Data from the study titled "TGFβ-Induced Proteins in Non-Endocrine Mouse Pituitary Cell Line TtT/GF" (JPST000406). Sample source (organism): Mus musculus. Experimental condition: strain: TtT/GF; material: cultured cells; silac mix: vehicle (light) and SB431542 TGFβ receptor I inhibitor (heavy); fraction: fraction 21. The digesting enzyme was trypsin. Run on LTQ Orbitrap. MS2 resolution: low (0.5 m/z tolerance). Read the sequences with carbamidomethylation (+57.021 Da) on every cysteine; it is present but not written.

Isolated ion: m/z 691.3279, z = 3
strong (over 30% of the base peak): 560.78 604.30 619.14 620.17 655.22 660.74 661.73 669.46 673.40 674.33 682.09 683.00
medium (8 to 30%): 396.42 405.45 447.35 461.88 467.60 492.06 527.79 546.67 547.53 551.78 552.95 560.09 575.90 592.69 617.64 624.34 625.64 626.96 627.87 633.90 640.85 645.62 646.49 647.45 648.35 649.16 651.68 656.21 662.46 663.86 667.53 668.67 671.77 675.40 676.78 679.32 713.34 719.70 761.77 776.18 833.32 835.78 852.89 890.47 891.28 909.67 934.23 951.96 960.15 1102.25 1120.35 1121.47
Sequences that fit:
#1 TCSLTAASCPYFCSVLTK(+6.02)	very weak, 35%
Measured neutral mass: 2070.962 Da
Ions assigned: y(5)+ = 552.95, y(9)+ = 1120.35, y(9)++ = 560.78, y(10)++ = 640.85, y(12)++ = 719.70, b(4)+ = 461.88, b(6)+ = 633.90, b(9)+ = 951.96, b(16)++ = 909.67, b(17)++ = 960.15, y(9)+ M+1 = 1121.47